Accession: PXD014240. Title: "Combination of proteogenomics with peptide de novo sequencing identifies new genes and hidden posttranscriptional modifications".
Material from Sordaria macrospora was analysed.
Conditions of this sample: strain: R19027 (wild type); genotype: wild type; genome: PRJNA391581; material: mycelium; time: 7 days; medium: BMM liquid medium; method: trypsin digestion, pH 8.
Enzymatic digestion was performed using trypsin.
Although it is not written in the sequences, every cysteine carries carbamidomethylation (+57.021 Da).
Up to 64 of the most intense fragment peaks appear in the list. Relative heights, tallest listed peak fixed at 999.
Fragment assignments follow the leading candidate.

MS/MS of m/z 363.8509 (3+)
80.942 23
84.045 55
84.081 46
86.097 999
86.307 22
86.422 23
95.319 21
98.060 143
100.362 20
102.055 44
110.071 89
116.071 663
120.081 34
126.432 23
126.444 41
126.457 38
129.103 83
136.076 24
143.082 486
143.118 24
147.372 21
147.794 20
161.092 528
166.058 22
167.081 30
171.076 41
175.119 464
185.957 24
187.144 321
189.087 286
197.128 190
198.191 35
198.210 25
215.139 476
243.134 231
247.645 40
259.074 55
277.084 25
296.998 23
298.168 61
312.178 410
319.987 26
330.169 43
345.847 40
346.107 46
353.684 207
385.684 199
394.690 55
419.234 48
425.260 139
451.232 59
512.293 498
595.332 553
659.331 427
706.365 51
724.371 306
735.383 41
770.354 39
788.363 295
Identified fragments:
84.05  E-H2O immonium
86.10  L/I immonium
102.06  E immonium
110.07  H immonium
161.09  a2
171.08  b2-H2O
175.12  y1
187.14  internal TL-CO
189.09  b2
197.13  internal TL-H2O
215.14  internal TL
243.13  internal LE
247.65  y4-H2O++
259.07  internal EM(ox)-H2O
277.08  internal EM(ox)
298.17  y5-CH4SO++
312.18  y2
330.17  y5++
385.68  y6-H2O++
394.69  y6++
419.23  y7-CH4SO++
425.26  y3
451.23  y7++
512.29  y4
595.33  y5-CH4SO
659.33  y5
724.37  y6-CH4SO
770.35  y6-H2O
Plausible peptides:
#1 STLEM(ox)SLHR: 99%
Molecular formula: C44H76N14O16S; Precursor mass error: +2.2 ppm; Explained intensity: 72%; Bond coverage: 7 of 8; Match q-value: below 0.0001; Protein match: Aminoglycoside phosphotransferase domain-containing protein (SMACR_00446, A0A8S8ZSL1)